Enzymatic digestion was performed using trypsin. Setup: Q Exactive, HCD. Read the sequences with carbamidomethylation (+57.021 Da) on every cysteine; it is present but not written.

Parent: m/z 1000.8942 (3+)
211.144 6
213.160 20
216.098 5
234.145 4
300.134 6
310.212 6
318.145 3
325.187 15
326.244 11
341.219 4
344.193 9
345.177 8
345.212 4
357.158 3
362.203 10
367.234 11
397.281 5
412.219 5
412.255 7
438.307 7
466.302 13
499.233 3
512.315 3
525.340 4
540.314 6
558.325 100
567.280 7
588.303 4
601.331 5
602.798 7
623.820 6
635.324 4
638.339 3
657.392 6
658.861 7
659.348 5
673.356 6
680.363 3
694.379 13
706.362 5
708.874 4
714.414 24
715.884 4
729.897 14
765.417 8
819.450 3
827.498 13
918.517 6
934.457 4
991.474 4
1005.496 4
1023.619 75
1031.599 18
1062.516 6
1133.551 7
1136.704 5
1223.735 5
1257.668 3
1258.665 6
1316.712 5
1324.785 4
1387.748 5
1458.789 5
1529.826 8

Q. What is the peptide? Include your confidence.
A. VIIAGAGGAAHLPGMAAAFTSIPVLGVPVQSK
Assignment confidence: 99%
Not ruled out: none close

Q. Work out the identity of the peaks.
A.
LP internal	211.144
b2	213.160
QS internal	216.098
y2	234.145
IPV internal	310.212
PVQ internal	325.187
b3	326.244
y3-H2O	344.193
y3-NH3	345.177
PGMA internal	357.158
y3	362.203
PVLG internal	367.234
b4	397.281
PVQS internal	412.219
PVLGV internal	466.302
PGMAAA internal	499.233
y10(2+)	512.315
b6	525.340
y5-H2O	540.314
y5	558.325
y6	657.392
b15(2+)	658.861
b16(2+)	694.379
y7	714.414
b17(2+)	729.897
b18(2+)	765.417
y8	827.498
b11	918.517
y10	1023.619
b12	1031.599
y11	1136.704
y12	1223.735
b15	1316.712
y13	1324.785
b16	1387.748
b17	1458.789
b18	1529.826